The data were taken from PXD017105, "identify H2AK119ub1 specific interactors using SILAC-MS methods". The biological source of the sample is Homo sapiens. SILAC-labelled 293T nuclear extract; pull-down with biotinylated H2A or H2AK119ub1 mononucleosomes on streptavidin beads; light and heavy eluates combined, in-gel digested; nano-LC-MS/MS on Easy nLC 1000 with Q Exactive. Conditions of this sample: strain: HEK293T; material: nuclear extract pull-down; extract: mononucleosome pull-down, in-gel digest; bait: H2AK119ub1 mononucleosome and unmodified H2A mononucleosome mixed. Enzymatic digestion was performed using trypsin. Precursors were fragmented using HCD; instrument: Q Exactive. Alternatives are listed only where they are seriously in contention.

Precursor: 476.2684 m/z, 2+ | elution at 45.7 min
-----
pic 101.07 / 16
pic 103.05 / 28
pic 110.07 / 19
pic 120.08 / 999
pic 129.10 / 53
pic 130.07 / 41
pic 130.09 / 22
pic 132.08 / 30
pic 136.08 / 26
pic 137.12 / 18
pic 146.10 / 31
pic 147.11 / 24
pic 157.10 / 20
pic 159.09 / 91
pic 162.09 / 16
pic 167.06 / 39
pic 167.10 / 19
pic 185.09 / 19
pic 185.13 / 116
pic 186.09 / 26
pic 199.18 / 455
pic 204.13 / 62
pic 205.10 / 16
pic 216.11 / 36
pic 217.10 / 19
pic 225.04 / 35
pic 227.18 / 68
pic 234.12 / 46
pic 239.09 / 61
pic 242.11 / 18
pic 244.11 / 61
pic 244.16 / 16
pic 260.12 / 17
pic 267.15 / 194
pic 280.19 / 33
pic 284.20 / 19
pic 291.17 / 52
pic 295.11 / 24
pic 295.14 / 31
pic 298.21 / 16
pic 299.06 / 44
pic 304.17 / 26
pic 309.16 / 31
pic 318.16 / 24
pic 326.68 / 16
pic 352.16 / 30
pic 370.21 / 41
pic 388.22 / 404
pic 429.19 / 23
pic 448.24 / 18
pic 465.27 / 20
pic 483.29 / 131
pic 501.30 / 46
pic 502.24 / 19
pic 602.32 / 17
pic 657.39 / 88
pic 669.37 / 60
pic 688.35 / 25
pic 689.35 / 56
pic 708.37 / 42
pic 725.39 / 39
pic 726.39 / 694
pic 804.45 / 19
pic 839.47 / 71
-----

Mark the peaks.
120.08 -> imm F, 129.10 -> y_1-H2O, 130.09 -> y_1-NH3, 147.11 -> y_1, 157.10 -> GV internal, 185.09 -> PS internal, 204.13 -> y_2, 205.10 -> FG internal, 242.11 -> PSG internal, 267.15 -> a_2, 291.17 -> y_3, 295.14 -> b_2, 304.17 -> FGV internal, 352.16 -> b_3, 370.21 -> y_4-H2O, 388.22 -> y_4, 483.29 -> y_5-H2O, 501.30 -> y_5, 657.39 -> y_7, 804.45 -> y_8

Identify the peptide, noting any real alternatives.
FFGVIPSGK
How sure: 0.99